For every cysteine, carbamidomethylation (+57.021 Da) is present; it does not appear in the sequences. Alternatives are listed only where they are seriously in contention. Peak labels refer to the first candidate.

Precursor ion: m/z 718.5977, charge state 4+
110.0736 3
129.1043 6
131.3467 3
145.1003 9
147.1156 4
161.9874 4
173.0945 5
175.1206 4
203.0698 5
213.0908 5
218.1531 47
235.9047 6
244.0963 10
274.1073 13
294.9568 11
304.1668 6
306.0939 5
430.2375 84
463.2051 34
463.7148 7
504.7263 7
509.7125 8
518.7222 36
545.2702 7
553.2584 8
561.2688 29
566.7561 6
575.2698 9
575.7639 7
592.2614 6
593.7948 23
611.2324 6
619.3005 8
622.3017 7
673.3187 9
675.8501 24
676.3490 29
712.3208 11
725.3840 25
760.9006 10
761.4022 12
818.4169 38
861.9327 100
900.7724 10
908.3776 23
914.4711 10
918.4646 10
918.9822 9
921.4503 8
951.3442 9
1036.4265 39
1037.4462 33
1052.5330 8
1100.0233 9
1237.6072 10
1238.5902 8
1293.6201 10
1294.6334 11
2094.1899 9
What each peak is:
mz,ion
147.12,y1 +K
218.15,y2 +A
430.24,y4 +PD
545.27,y5 +D
673.32,y6 +Q
914.47,y8 +LQ
1237.61,y11 +DAH
619.30,y11(2+)
675.85,y12(2+) +L
725.38,y13(2+) +V
760.90,y14(2+) +A
818.42,y15(2+) +D
861.93,y16(2+) +S
918.46,y17(2+) +I
518.72,b8(2+)
575.27,b9(2+) +I
1100.02,b19(2+)
129.10,y1-18
566.76,b9-17(2+)
203.07,int(SD)
213.09,int(PD)
244.10,int(DQ)
274.11,int(SDA)
110.07,imm(H)
676.35,y12(2+) isotope
761.40,y14(2+) isotope
Best candidate: [Acetyl]-HPDKICDQISDAVLDAHLQQDPDAK 99%
Modified residues: acetylation on the N-terminus
Formula: C121H191N35O44S
Theoretical neutral mass: 2870.3505 Da
Error: +3.9 ppm
Backbone bonds with an ion: 13 of 24
Protein: S-adenosylmethionine synthase isoform type-2 (MAT2A, P31153)
Residues: 29-53
Taxon: Homo sapiens
Order taken from the database: H1-Q8, D15-H17, L18-Q19, P22-D23

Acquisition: The sample was sourced from Homo sapiens. Spectra were acquired by HCD fragmentation.